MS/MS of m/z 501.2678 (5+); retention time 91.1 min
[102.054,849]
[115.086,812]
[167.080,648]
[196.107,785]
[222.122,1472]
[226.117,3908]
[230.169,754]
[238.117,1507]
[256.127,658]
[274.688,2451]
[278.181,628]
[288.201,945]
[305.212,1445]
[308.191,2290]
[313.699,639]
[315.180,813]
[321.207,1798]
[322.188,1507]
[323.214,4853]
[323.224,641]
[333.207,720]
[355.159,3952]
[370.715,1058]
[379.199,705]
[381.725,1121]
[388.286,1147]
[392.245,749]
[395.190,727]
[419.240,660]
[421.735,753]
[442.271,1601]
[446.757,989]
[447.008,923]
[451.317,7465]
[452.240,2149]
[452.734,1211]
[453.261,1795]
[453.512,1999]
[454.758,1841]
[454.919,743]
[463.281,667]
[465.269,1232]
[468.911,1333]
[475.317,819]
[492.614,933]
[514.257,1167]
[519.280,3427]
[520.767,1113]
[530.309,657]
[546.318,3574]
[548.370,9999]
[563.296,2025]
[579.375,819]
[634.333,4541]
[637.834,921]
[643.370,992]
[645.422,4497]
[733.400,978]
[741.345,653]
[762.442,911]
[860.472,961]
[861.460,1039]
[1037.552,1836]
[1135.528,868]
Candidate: [TMTpro]-SAT[Phospho]PPPAEPASLPQEPPK[TMTpro] (90%)
Modifications: a TMTpro tag on the N-terminus, phosphorylation on T3 and a TMTpro tag on K18
Explained intensity: 44%
Backbone bonds with an ion: 7 of 17
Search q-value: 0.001
Ion assignments: 451.32 y1; 548.37 y2; 274.69 y2²⁺; 645.42 y3; 323.21 y3²⁺; 392.25 b1; 463.28 b2; 741.35 b4; 1135.53 b8; 546.32 b3-H3PO4; 643.37 b4-H3PO4; 1037.55 b8-H3PO4; 238.12 int. PAS-H2O; 256.13 int. PAS; 355.16 int. PQE; 395.19 int. PPAE; 102.05 E immonium; 305.21 tag ion

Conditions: Sample details: fraction: 5. The proteins had been digested by trypsin. Fragmentation technique: HCD.